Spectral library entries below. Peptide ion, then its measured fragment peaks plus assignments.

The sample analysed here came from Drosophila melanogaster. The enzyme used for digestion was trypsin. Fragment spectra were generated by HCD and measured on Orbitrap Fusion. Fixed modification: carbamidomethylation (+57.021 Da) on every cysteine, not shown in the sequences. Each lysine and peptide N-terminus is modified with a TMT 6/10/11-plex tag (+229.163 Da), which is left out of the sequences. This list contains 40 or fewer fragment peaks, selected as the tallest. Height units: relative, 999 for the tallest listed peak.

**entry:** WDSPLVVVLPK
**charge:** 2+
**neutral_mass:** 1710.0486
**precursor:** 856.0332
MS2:
230.169   999 <intact tag>
473.328   710 <y2>
120.081   703
143.118   700
376.275   594 <y1>
227.963   406
572.397   358
110.071   333
272.160   331
300.155   323
531.276   309 <b2>
447.313   299
927.516   275 <b6>
518.350   248
406.160   227
828.446   224 <b5>
277.118   223
136.076   208
1026.581   206 <b7>
1238.738   194 <b9>
957.555   183
618.308   176 <b3>
1125.657   157 <b8>
759.492   156
685.481   150 <y4>
586.412   136 <y3>
632.436   121
631.433   117
159.091   113 <immonium W>
355.124   102
447.223   98
811.547   97
784.552   95 <y5>
1144.678   94
805.478   84
743.468   84
1548.400   80
249.122   79
431.517   79
136.965   78
Posterior probability: 99%